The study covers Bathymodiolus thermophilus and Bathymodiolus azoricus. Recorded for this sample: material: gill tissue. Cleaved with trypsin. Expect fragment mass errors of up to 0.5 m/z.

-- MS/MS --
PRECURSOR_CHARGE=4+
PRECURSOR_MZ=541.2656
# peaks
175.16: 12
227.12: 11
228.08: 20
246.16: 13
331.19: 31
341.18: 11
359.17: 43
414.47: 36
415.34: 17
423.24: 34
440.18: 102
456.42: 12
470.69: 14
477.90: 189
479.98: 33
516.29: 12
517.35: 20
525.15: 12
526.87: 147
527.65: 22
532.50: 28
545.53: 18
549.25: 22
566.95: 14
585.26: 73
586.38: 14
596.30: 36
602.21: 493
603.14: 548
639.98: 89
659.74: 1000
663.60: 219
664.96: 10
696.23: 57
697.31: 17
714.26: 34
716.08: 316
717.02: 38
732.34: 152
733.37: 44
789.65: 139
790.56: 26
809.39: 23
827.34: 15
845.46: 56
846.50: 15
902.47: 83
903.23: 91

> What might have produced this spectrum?
SSAIPEFLIDMENHFHFK (0.99)

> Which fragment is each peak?
659.74 -> y10 2+; 440.18 -> y10 3+; 716.08 -> y11 2+ +L; 477.90 -> y11 3+; 789.65 -> y12 2+ +F; 526.87 -> y12 3+; 902.47 -> y14 2+ +PE; 602.21 -> y14 3+; 639.98 -> y15 3+ +I; 663.60 -> y16 3+ +A; 359.17 -> b4; 585.26 -> b6 +PE; 732.34 -> b7 +F; 845.46 -> b8 +L; 714.26 -> b7-H2O; 331.19 -> a4; 603.14 -> y9 2+ or b11 2+; 586.38 -> b6 isotope; 733.37 -> b7 isotope; 846.50 -> b8 isotope